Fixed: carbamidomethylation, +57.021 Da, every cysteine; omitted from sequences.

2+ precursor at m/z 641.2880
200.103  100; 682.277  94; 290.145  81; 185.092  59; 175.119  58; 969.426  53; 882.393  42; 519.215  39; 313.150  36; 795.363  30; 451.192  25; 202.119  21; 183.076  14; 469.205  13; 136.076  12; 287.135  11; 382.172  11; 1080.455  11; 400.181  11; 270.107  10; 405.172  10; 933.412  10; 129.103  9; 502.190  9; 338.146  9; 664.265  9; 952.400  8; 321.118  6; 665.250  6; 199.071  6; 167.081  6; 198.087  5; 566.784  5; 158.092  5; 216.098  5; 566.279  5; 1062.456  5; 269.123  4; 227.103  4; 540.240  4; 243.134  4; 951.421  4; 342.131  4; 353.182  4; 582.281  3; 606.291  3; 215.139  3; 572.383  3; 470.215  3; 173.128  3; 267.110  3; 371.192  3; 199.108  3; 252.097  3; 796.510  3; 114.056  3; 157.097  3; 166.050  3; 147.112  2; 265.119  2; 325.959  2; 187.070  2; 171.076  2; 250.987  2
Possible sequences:
1. (+42.01)-AAQSSLYNDDR [99%]
PTMs: acetylation on the N-terminus | Molecular formula: C52H80N16O22 | Intensity explained: 80% | Protein: AF4/FMR2 family member 1 (AFF1, P51825) | Protein's organism: Homo sapiens | Observed mass: 1280.561 Da
Assigned peaks:
200.10,internal-AQ
682.28,y(5)
290.15,y(2)
185.09,b(2)
175.12,y(1)
969.43,y(8)
882.39,y(7)
519.22,y(4)
313.15,b(3)
795.36,y(6)
469.21,b(5)-H2O
136.08,imm(Y)
287.14,internal-AQS
382.17,b(4)-H2O
1080.46,y(9)-NH3
400.18,b(4)
405.17,y(3)
502.19,y(4)-NH3
664.27,y(5)-H2O
952.40,y(8)-NH3
665.25,y(5)-NH3
167.08,b(2)-H2O
198.09,internal-QS-H2O
158.09,y(1)-NH3
216.10,internal-QS
269.12,internal-AQS-H2O
540.24,y(9)-H2O^2+
951.42,y(8)-H2O
114.06,b(1)
157.10,a(2)

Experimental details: Sample species: Homo sapiens. Proteolysis was carried out with trypsin. Fragmentation was carried out by HCD.